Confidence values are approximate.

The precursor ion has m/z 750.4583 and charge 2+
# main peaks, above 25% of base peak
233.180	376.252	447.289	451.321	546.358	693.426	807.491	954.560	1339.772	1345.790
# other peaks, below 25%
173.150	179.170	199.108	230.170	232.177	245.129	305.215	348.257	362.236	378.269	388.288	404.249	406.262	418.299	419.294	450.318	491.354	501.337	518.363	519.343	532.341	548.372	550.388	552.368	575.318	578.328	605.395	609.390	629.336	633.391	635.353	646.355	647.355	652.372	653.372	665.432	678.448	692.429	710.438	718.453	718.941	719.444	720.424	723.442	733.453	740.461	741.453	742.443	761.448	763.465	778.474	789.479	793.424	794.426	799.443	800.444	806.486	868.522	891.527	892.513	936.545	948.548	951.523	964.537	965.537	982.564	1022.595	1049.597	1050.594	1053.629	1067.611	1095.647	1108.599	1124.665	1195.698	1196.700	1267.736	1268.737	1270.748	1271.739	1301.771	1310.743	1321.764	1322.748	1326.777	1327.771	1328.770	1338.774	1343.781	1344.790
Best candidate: [TMTpro]-AAVFPTGTK[TMTpro] (prob. 99%)
Theoretical neutral mass: 1498.9005 Da
Precursor mass error: +1.1 ppm
Explained intensity: 56%
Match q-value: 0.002
Protein: Xaa-Pro aminopeptidase 1 (XPNPEP1, Q9NQW7)
Residues: 456-464
Precursor neutral mass: 1498.902 Da
Specificity: one end was not made by the enzyme
Residues whose order the peaks leave open: none
Matched peaks: 451.321 y1+, 552.368 y2+, 609.390 y3+, 710.438 y4+, 807.491 y5+, 404.249 y5++, 954.560 y6+, 1053.629 y7+, 1124.665 y8+, 376.252 b1+, 447.289 b2+, 546.358 b3+, 693.426 b4+, 891.527 b6+, 948.548 b7+, 1049.597 b8+, 692.429 y4-H2O+, 789.479 y5-H2O+, 936.545 y6-H2O+, 348.257 a1+, 419.294 a2+, 518.363 a3+, 665.432 a4+, 741.453 precursor-H2O++, 199.108 internal PT, 245.129 internal FP, 305.215 tag ion

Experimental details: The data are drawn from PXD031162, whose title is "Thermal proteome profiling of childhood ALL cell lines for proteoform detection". The sample was prepared from Homo sapiens. Conditions of this sample: material: cells; health: childhood B cell precursor acute lymphoblastic leukemia; extract: soluble protein after heat treatment; fraction: 56. Protease: trypsin. The measurements used Q Exactive HF as the mass spectrometer and HCD for fragmentation.